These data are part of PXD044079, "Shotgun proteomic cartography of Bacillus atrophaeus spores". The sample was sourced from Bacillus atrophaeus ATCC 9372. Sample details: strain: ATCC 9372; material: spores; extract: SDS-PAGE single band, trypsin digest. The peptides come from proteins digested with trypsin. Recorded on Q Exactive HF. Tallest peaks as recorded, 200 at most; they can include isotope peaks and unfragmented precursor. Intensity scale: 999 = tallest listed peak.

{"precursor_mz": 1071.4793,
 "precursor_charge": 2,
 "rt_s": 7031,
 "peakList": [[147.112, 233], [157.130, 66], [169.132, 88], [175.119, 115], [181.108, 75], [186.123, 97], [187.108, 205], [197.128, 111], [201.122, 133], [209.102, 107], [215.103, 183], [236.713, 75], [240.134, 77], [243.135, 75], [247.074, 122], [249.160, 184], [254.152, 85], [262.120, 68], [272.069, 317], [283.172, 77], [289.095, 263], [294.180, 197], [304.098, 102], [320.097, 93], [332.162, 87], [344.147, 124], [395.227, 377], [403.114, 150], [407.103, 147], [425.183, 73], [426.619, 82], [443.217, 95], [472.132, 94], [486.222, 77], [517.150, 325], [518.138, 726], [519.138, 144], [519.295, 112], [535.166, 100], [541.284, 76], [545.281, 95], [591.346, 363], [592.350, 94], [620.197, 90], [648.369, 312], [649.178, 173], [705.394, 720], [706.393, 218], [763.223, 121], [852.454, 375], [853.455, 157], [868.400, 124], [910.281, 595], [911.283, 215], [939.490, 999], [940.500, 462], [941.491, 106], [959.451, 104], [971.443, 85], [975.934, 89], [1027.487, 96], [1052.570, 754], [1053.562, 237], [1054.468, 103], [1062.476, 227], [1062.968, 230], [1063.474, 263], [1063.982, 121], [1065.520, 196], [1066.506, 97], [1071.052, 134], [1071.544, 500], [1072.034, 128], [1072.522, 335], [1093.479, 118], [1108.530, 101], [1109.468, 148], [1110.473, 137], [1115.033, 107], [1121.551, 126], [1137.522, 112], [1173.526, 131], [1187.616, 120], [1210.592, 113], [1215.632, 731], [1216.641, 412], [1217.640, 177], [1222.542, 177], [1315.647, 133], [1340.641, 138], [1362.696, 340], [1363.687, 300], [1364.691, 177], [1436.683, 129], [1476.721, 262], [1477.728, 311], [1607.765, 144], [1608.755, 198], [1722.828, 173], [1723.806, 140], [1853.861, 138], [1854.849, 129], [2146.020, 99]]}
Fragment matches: y1 147.112, y2 294.180, y3 395.227, y5 591.346, y6 648.369, y7 705.394, y8 852.454, y9 939.490, y10 1052.570, y11 1215.632, y12 1362.696, y14 1607.765, y15 1722.828, y16 1853.861, b2 289.095, b4 535.166, b2-NH3 272.069, b3-NH3 403.114, b4-H2O 517.150, b4-NH3 518.138, b5-NH3 649.178, b6-NH3 763.223, b7-NH3 910.281, precursor-H2O^2 1062.476, internal PV-CO 169.132, internal PV 197.128, internal LS 201.122, internal MD 247.074, internal C(+57.02)MD 407.103, internal NFY 425.183, b4-NH3+i 519.138, y5+i 592.350, y7+i 706.393, y8+i 853.455, b7-NH3+i 911.283, y9+i 940.500, precursor-H2O^2+i 1062.968, precursor-H2O^2+2i 1063.474, precursor-H2O^2+3i 1063.982, y11+i 1216.641, y11+2i 1217.640, y12+i 1363.687, y12+2i 1364.691, y14+i 1608.755, y16+i 1854.849
Best hit: QC(+57.02)MDMNFYLSFGGPVTFK (almost certain)
Molecular formula: C97H140N22O27S3; Calculated mass: 2140.9420 Da; Explained intensity: 63%; Bonds covered: 14 of 17; From protein: Metal-dependent DNase (BATR1942_18805, A0ABM5M3G0); Organism: Bacillus atrophaeus; Order not shown by the fragments: Q1-C2, M5-N6, P14-V15